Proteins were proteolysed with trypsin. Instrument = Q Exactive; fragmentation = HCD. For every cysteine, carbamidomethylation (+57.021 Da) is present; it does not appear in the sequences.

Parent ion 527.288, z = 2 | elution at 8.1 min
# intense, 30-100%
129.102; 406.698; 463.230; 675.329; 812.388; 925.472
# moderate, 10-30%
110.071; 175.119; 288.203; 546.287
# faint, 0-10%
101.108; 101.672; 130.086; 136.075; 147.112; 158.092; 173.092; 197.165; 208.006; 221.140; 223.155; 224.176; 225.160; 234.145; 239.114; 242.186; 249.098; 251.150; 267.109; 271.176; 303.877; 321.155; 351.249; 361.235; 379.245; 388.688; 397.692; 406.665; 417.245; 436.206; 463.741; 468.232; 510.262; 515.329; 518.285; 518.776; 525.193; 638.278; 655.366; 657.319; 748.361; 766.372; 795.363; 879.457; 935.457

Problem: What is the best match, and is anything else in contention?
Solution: KLHEEELR (confidence 0.99)

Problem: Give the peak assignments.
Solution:
* 175.119 = y1+
* 288.203 = y2+
* 417.245 = y3+
* 546.287 = y4+
* 675.329 = y5+
* 812.388 = y6+
* 406.698 = y6++
* 925.472 = y7+
* 242.186 = b2+
* 379.245 = b3+
* 766.372 = b6+
* 879.457 = b7+
* 158.092 = y1-NH3+
* 271.176 = y2-NH3+
* 657.319 = y5-H2O+
* 795.363 = y6-NH3+
* 397.692 = y6-H2O++
* 224.176 = b2-H2O+
* 225.160 = b2-NH3+
* 361.235 = b3-H2O+
* 748.361 = b6-H2O+
* 101.108 = a1+
* 351.249 = a3+
* 518.285 = parent-H2O++
* 518.776 = parent-NH3++
* 223.155 = internal LH-CO
* 239.114 = internal HE-CO
* 249.098 = internal HE-H2O
* 251.150 = internal LH
* 267.109 = internal HE
* 525.193 = internal HEEE
* 110.071 = H immonium

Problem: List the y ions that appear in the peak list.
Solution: y1, y2, y3, y4, y5, y6 and y7.

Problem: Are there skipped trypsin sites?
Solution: Total missed: 1 (after K1).

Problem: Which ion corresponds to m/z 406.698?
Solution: Assignment for m/z 406.698: y6++, i.e. the last 6 residues (HEEELR), charge 2+.